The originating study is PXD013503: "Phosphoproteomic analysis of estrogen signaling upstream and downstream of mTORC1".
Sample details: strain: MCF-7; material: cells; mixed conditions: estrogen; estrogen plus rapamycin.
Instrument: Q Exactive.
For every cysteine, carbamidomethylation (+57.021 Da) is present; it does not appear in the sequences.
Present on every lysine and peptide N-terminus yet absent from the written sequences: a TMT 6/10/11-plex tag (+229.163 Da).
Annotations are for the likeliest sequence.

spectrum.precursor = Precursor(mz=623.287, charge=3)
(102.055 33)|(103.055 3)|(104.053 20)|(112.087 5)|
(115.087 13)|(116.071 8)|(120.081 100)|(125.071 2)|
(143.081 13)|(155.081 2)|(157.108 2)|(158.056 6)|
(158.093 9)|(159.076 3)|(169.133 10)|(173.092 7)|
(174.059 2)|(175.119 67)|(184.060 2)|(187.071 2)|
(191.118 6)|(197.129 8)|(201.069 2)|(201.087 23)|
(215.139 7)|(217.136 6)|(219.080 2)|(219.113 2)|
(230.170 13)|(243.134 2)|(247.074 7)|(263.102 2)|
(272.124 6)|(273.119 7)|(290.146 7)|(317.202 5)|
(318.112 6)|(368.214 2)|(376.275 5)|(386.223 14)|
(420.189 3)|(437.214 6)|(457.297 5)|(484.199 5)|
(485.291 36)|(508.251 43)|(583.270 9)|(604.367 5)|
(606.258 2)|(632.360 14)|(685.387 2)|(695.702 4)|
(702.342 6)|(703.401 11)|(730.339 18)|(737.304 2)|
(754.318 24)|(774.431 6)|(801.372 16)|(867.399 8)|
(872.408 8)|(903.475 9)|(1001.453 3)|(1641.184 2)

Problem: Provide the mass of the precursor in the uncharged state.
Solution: With 1.00728 as the proton mass, (m/z − 1.00728) × 3 = 1866.839 Da.

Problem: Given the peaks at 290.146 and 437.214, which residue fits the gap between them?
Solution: The spacing of 147.068 matches phenylalanine (F), whose residue mass is 147.068.

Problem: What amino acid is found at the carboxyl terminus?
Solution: Residue: arginine (R).

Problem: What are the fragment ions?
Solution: {"175.119": "y1", "290.146": "y2", "437.214": "y3", "219.113": "y3++", "508.251": "y4", "754.318": "y6", "867.399": "y7", "317.202": "b1", "484.199": "b2", "583.270": "b3", "730.339": "b4", "801.372": "b5", "872.408": "b6", "1001.453": "b7", "157.108": "y1-H2O", "158.093": "y1-NH3", "273.119": "y2-NH3", "420.189": "y3-NH3", "606.258": "y5-NH3", "386.223": "b2-H3PO4", "485.291": "b3-H3PO4", "632.360": "b4-H3PO4", "703.401": "b5-H3PO4", "774.431": "b6-H3PO4", "903.475": "b7-H3PO4", "702.342": "a4", "115.087": "int AA-CO", "143.081": "int AA", "159.076": "int DA-CO", "173.092": "int AE-CO", "187.071": "int DA", "201.087": "int AE", "215.139": "int EI-CO", "219.080": "int MD-CO", "243.134": "int EI", "247.074": "int MD", "263.102": "int FD", "272.124": "int AAE", "318.112": "int MDA", "102.055": "Imm-E", "104.053": "Imm-M", "112.087": "Imm-R-NH3", "120.081": "Imm-F", "230.170": "whole tag"}

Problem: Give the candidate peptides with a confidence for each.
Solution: SS[Phospho]VFAAEIMDAFDR [very strong, 98%]